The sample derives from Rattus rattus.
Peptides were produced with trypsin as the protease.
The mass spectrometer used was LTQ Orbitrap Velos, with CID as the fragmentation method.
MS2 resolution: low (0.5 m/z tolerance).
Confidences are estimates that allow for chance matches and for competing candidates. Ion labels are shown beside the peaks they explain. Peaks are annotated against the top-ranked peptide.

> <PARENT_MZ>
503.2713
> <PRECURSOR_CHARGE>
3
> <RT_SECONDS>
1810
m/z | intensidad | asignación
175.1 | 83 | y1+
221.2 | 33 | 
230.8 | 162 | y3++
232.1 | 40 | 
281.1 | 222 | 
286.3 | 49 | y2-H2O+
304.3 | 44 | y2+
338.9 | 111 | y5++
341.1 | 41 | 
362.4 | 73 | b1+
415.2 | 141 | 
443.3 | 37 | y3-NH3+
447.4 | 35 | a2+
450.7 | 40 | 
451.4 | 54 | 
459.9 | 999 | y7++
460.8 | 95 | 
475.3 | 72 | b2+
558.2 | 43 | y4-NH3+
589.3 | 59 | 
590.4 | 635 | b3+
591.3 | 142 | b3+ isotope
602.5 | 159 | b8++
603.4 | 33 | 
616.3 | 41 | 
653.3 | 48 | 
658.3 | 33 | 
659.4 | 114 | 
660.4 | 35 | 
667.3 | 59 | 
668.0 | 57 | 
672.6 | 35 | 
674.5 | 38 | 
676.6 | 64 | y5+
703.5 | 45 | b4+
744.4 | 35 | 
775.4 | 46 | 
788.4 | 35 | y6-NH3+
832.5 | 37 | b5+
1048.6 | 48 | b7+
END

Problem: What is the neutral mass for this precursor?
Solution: Multiplying (m/z − 1.00728) by 3 gives a neutral mass of 1506.792 Da.

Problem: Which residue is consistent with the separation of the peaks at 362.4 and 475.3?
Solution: Observed 112.9, residue mass 113.1, matched to leucine or isoleucine (L/I).

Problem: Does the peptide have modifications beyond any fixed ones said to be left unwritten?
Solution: Yes. To be listed: an iTRAQ 8-plex tag on the N-terminus.

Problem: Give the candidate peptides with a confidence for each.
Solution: (+304.21)-GLDLETDRER - 0.99